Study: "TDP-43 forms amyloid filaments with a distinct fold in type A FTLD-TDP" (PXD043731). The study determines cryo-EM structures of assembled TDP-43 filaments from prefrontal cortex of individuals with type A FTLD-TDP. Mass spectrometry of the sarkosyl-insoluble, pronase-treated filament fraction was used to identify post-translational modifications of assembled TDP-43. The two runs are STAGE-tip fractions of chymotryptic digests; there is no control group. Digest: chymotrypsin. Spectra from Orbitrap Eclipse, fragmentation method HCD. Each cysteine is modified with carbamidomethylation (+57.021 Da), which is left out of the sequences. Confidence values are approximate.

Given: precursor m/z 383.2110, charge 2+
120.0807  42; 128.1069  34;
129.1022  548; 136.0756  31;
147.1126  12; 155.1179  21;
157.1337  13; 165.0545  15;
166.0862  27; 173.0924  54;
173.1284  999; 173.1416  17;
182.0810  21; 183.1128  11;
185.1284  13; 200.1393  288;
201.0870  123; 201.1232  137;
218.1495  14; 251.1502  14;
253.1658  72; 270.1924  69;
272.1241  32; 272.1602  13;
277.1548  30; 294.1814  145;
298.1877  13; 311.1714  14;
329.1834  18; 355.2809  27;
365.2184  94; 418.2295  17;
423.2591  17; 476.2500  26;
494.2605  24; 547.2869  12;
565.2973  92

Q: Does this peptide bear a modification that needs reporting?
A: No modifications to list.

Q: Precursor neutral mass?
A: 764.407 Da. Working: subtract the proton mass 1.00728 from the m/z, then multiply by 2.

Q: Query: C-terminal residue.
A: Phenylalanine, F.

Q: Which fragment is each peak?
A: 166.0862 = y1+ +F, 294.1814 = y2+ +K, 365.2184 = y3+ +A, 494.2605 = y4+ +E, 565.2973 = y5+ +A, 201.1232 = b2+ +SL, 272.1602 = b3+ +A, 277.1548 = y2-NH3+, 476.2500 = y4-H2O+, 547.2869 = y5-H2O+, 183.1128 = b2-H2O+, 173.1284 = a2+, 157.1337 = int. LA-CO, 173.0924 = int. AE-CO, 185.1284 = int. LA, 200.1393 = int. AK, 201.0870 = int. AE, 272.1241 = int. AEA, 311.1714 = int. EAK-H2O, 329.1834 = int. EAK, 120.0807 = imm(F)

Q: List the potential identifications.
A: SLAEAKF - very strong, 99%